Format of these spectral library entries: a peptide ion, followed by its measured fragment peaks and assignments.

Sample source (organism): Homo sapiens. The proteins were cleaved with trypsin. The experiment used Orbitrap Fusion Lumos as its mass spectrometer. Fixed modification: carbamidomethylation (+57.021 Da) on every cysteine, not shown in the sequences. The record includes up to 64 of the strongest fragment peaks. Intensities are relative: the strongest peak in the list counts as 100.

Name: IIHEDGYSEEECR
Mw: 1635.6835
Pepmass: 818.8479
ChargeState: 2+
peak_mz: [136.075,149.702,153.246,175.118,197.646,199.180,239.113,249.097,251.149,265.118,267.108,279.145,293.115,335.150,346.223,362.135,364.128,364.233,382.134,404.195,404.249,419.203,464.192,490.263,593.233,602.223,681.241,687.737,696.757,705.764,713.337,746.394,762.304,783.090,800.413,801.370,809.308,968.381,972.368,1029.392,1099.427,1144.418,1186.452,1255.438,1256.458,1273.458,1344.521,1410.520]
abundance: [18,4,4,21,4,16,12,9,10,14,42,8,9,23,9,7,6,44,15,18,6,26,11,7,13,9,5,5,7,100,5,34,11,5,7,18,31,12,11,74,6,82,10,11,7,85,8,35]
assignment: ["imm(Y)",null,null,"y1+",null,"a2+","int HE-CO","int HE-H2O","int IH",null,"int HE",null,null,"y2+","b3-H2O+",null,null,"b3+","int HED",null,null,null,"y3+",null,"y4+",null,null,null,"y11-H2O++","y11++",null,null,"y12++",null,null,null,"y6+",null,"y7+","y8+",null,"y9+",null,"y10-H2O+",null,"y10+",null,"y11+"]
Conf.: very strong

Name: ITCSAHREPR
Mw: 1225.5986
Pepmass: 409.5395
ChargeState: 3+
peak_mz: [119.081,127.614,133.042,142.122,175.118,187.143,215.138,272.171,339.172,347.690,383.209,426.725,498.226,506.741,511.760,535.250,540.287,548.751,557.264,562.258,581.281,677.346,703.232,713.311,714.323,741.307,748.382,814.362,835.414,842.357,957.431]
abundance: [3,2,3,9,18,17,6,82,4,4,6,12,6,42,4,6,3,12,100,7,3,5,3,8,4,12,4,11,4,23,4]
assignment: [null,null,"imm(C(cam))",null,"y1+","a2+","b2+","y2+",null,"y5++","y6++","y7++","y8-NH3++","y8++",null,null,"y4-NH3+","y9-NH3++","y9++",null,null,"y5-NH3+",null,null,null,null,"y6-NH3+",null,"y7-NH3+",null,null]
Conf.: very strong

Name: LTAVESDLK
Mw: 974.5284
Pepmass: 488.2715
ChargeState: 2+
peak_mz: [101.071,110.071,120.080,125.107,127.470,129.102,129.111,130.086,136.075,142.122,143.117,145.097,147.112,152.106,169.133,171.113,173.092,175.118,175.134,178.189,187.144,189.086,197.128,199.180,201.124,215.139,221.128,229.119,244.165,246.182,260.197,261.156,268.166,270.148,282.145,350.320,375.224,462.257,470.314,471.232,471.301,479.264,536.280,573.281,591.297,630.293,676.357,690.367,701.328,747.371,748.372,761.404,844.443,862.452,872.438]
abundance: [4,9,17,4,4,22,4,6,10,17,10,6,20,7,11,10,6,16,5,6,52,6,27,11,7,30,6,6,9,6,37,5,22,5,7,5,11,15,7,7,12,11,7,6,36,6,7,36,7,9,14,100,7,49,7]
assignment: [null,null,null,null,null,"y1-H2O+",null,"y1-NH3+",null,null,"int AV-CO","int TA-CO","y1+",null,null,"int AV","int TA",null,null,null,"a2+",null,"b2-H2O+",null,"int VE-CO","b2+",null,"int VE",null,null,"y2+",null,"b3-H2O+",null,null,null,"y3+","y4+",null,null,null,"parent-H2O++",null,null,"y5+",null,null,"y6+",null,null,null,"y7+","y8-H2O+","y8+",null]
Conf.: very strong

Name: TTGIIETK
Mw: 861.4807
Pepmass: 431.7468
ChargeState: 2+
peak_mz: [102.055,110.070,112.075,120.080,129.101,129.110,130.085,133.042,143.118,147.112,157.096,159.076,166.060,169.132,171.111,175.106,175.118,178.190,185.091,185.163,199.179,203.101,213.085,222.007,230.149,242.113,243.134,246.127,248.159,257.138,266.159,268.107,272.129,284.169,285.133,303.143,338.670,359.191,361.025,361.217,370.187,375.672,377.201,382.233,400.727,413.229,450.245,454.267,467.223,476.255,490.285,538.259,561.278,579.283,603.367,625.659,632.361,636.272,642.369,653.284,660.388,749.355,750.340,761.432]
abundance: [9,20,10,8,30,6,66,6,6,22,41,10,12,8,8,47,54,10,26,6,40,38,13,7,9,13,9,7,75,22,12,21,6,26,96,10,11,22,19,15,6,41,27,6,11,10,13,7,8,11,51,24,11,10,17,6,11,70,7,54,100,15,34,22]
assignment: ["imm(E)",null,null,null,"y1-H2O+",null,"y1-NH3+",null,null,"y1+",null,null,null,null,null,"a2+",null,null,"b2-H2O+",null,null,"b2+",null,null,"y2-H2O+","b3-H2O+",null,null,"y2+",null,null,null,null,null,null,null,null,"y3-H2O+",null,null,null,null,"y3+",null,null,null,null,null,null,null,"y4+",null,null,null,"y5+",null,null,null,null,null,"y6+",null,null,"y7+"]
Conf.: very strong